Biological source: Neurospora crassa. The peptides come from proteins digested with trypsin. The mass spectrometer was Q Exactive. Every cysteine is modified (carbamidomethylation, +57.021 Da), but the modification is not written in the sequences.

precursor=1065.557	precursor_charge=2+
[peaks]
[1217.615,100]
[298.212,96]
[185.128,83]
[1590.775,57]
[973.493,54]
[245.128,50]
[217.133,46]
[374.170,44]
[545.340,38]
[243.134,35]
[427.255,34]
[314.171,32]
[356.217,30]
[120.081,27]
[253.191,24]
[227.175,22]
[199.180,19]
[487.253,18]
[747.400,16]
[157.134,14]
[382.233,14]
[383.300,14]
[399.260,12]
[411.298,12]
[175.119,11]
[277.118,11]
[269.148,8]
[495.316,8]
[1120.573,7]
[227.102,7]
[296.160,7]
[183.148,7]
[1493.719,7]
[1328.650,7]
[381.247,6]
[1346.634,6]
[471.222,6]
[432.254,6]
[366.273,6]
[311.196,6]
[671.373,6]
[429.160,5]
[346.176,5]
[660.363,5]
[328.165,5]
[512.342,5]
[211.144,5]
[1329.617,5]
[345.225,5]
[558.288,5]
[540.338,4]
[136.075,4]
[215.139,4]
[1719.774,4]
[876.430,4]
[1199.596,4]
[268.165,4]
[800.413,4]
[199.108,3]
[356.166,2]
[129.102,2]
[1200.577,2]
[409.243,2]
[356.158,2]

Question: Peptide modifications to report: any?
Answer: No, there is none to report.

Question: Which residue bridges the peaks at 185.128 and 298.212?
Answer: Peak-to-peak difference 113.084; matches leucine or isoleucine (L/I), residue mass 113.084.

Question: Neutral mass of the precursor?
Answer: Mass (neutral) 2129.099 Da, computed as (m/z − 1.00728) × 2.

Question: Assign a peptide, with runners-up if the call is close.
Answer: LALLEPFEPFPESDLSGLR (confidence 99%)

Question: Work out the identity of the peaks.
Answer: y1+ (175.119), y3+ (345.225), y4+ (432.254), y5+ (545.340), y6+ (660.363), y7+ (747.400), y8+ (876.430), y9+ (973.493), y9++ (487.253), y10+ (1120.573), y11+ (1217.615), y12+ (1346.634), y13+ (1493.719), y14+ (1590.775), b2+ (185.128), b3+ (298.212), b4+ (411.298), b5+ (540.338), y11-H2O+ (1199.596), y11-NH3+ (1200.577), y12-H2O+ (1328.650), y12-NH3+ (1329.617), a2+ (157.134), a4+ (383.300), a5+ (512.342), internal EP-CO (199.108), internal LL-CO (199.180), internal LE-CO (215.139), internal PF-CO (217.133), internal EP (227.102), internal LL (227.175), internal LE (243.134), internal PF (245.128), internal FE (277.118), internal EPF-H2O (356.158), internal LLE (356.217), internal EPF (374.170), internal ALLE (427.255), internal PESD (429.160), internal PFEP (471.222), immonium F (120.081)

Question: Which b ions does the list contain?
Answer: b2, b3, b4 and b5.

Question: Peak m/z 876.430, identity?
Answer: What appears at m/z 876.430 is y8+, namely the last 8 residues (ESDLSGLR), charge 1+.

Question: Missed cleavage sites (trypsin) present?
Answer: Zero missed sites.